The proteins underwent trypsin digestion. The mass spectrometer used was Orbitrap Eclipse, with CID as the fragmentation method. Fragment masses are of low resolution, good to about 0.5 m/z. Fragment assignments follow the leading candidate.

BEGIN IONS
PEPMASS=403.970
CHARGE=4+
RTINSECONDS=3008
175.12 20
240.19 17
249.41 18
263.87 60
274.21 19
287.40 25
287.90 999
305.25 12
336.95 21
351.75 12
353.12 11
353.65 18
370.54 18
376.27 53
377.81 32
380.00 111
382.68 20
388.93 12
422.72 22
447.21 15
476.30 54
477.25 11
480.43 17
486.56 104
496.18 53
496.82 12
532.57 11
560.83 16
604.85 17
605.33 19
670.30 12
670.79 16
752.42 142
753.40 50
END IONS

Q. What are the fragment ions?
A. 476.30 -> y_4, 605.33 -> y_5, 752.42 -> y_6, 287.90 -> b_4+++, 336.95 -> b_5+++, 380.00 -> b_6+++, 477.25 -> y_4 13C, 753.40 -> y_6 13C

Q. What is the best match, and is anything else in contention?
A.
1. (+304.21)-RREDFEAMVR (firm)

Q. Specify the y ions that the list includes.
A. y4, y5 and y6.